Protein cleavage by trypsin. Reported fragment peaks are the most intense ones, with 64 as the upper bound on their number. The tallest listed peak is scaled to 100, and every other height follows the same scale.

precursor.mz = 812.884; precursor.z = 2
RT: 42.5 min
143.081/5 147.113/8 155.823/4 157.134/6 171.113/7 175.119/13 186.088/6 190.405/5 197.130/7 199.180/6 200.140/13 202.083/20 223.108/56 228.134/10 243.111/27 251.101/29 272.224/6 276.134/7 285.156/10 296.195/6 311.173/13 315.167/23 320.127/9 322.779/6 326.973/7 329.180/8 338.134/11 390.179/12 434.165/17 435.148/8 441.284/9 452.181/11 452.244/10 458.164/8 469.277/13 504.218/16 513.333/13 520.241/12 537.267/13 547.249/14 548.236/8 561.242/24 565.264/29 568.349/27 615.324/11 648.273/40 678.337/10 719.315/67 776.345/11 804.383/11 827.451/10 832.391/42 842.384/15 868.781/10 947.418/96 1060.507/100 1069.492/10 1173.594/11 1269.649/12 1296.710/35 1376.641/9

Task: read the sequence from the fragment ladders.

The precursor sits at m/z 812.884 with charge 2+, so the neutral mass is 1623.753 Da.

Starting from water plus a proton (19.018), the y series reads from the C-terminus:
y2 243.111: +224.093 = a gap that may be H + S (this step gives no order)
y3 390.179: +147.068 = F
y4 504.218: +114.039 = N
y5 561.242: +57.024 = G
y6 648.273: +87.031 = S
y7 719.315: +71.042 = A
y8 832.391: +113.076 = L/I
y9 947.418: +115.027 = D
y10 1060.507: +113.089 = L/I
y11 1173.594: +113.087 = L/I
Whole peptide (MH+) minus the last y ion: 451.17 = a gap (residues unknown)

b-ion ladder, read starting at the N-terminus, from a single proton (1.007):
b2 251.101: +250.094 = a gap that may be C + F, or S + Y (this step gives no order)
b3 338.134: +87.033 = S
b4 452.181: +114.047 = N
b5 565.264: +113.083 = L/I
b6 678.337: +113.073 = L/I

So far the sequence reads (250.094 Da)SNLLDLASGNF(224.093 Da), with masses in place of the unread parts. Any L could be I.

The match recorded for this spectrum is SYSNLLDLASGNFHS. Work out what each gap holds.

250.094 = SY (calculated 250.095)
224.093 = HS (calculated 224.091)
Total: 1623.753 Da calculated, 1623.753 Da from the precursor.

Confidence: almost certain, 99%
Fragment matches: int(NL-CO) 200.140 | int(SN) 202.083 | a2+ 223.108 | int(NL) 228.134 | y2+ 243.111 | b2+ 251.101 | int(SNL) 315.167 | b3-H2O+ 320.127 | int(LASG) 329.180 | b3+ 338.134 | y3+ 390.179 | b4-H2O+ 434.165 | b4-NH3+ 435.148 | b4+ 452.181 | y4+ 504.218 | a5+ 537.267 | b5-H2O+ 547.249 | b5-NH3+ 548.236 | y5+ 561.242 | b5+ 565.264 | y6+ 648.273 | b6+ 678.337 | y7+ 719.315 | b7-NH3+ 776.345 | parent-NH3++ 804.383 | y8+ 832.391 | y9+ 947.418 | y10+ 1060.507 | y11+ 1173.594